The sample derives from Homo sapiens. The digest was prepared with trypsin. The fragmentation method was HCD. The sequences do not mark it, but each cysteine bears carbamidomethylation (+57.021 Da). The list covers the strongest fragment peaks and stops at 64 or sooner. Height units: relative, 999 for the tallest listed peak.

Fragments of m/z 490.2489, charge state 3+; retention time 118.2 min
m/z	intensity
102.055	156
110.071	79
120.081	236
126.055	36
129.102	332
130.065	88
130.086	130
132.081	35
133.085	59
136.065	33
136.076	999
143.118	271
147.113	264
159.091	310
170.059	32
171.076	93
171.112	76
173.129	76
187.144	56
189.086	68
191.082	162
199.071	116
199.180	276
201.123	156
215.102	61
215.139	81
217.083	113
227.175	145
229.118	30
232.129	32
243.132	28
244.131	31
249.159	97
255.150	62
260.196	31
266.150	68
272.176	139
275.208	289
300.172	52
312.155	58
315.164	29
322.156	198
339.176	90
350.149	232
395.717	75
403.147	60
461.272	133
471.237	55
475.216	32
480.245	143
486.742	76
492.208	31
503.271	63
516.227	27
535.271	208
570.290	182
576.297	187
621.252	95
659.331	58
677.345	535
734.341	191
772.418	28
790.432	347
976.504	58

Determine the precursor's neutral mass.
First m/z − 1.00728, then × 3: 1467.725 Da.

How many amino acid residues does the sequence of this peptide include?
A total of 12 residues.

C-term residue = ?
Lysine (K).

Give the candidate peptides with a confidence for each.
ESLYWLTDADKK
How sure: 99%

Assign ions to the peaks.
102.055 a(1) | 129.102 y(1)-H2O | 130.086 y(1)-NH3 | 136.076 immonium Y | 147.113 y(1) | 159.091 immonium W | 173.129 internal SL-CO | 187.144 internal LT-CO | 189.086 a(2) | 199.071 b(2)-H2O | 201.123 internal SL | 215.139 internal LT | 217.083 b(2) | 244.131 internal DK | 272.176 internal WL-CO | 275.208 y(2) | 300.172 internal WL | 312.155 b(3)-H2O | 315.164 internal ADK | 322.156 internal YW-CO | 339.176 y(6)++ | 350.149 internal YW | 395.717 y(7)++ | 403.147 internal TDAD | 461.272 y(4) | 475.216 b(4)-H2O | 480.245 y(8)-NH3++ | 570.290 y(9)++ | 576.297 y(5) | 659.331 y(6)-H2O | 677.345 y(6) | 772.418 y(7)-H2O | 790.432 y(7) | 976.504 y(8)

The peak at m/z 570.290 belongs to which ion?
Assignment for m/z 570.290: y(9)++, i.e. the last 9 residues (YWLTDADKK), charge 2+.

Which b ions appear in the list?
b2.

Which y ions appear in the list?
y1, y2, y4, y5, y6, y7, y8 and y9.

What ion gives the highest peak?
The m/z 136.076 peak is immonium Y, meaning the immonium ion of tyrosine.